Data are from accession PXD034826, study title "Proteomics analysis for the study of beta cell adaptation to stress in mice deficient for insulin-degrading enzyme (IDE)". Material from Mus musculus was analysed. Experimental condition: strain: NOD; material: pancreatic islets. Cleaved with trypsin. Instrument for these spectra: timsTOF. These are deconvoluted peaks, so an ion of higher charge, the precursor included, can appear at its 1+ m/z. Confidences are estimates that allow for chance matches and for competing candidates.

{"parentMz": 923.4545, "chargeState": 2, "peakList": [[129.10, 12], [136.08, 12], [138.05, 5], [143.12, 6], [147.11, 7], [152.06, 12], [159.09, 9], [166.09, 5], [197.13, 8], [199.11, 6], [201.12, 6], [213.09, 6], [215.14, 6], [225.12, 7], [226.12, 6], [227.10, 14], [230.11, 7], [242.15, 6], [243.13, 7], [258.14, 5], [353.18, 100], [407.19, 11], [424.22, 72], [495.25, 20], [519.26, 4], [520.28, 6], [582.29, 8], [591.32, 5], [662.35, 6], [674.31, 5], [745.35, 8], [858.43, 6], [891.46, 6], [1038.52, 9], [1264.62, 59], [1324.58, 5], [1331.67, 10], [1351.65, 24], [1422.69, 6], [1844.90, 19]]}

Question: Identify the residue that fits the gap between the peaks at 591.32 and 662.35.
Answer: Peak-to-peak difference 71.03; matches alanine (A), residue mass 71.04.

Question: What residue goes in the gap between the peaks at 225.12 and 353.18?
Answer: The peaks are 128.06 apart, matching glutamine (Q) with residue mass 128.06.

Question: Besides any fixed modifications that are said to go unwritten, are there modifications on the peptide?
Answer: Yes, it carries cyclisation to pyroglutamate on the N-terminus.

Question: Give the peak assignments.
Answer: 129.10 y1-H2O, 147.11 y1, 197.13 a2, 199.11 PE-CO internal, 225.12 b2, 227.10 PE internal, 230.11 TQ internal, 242.15 LQ internal, 258.14 y2-H2O, 353.18 b3, 407.19 y3, 424.22 b4, 495.25 b5, 520.28 y4, 582.29 b6, 591.32 y5, 662.35 y6, 674.31 PEFTQA internal, 891.46 y8, 1038.52 y9, 1264.62 y11, 1351.65 y12, 1422.69 y13

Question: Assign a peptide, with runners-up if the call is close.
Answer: [-17.0265]-QLQAASPEFTQAAIMEK - high

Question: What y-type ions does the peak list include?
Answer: y1, y3, y4, y5, y6, y8, y9, y11, y12 and y13.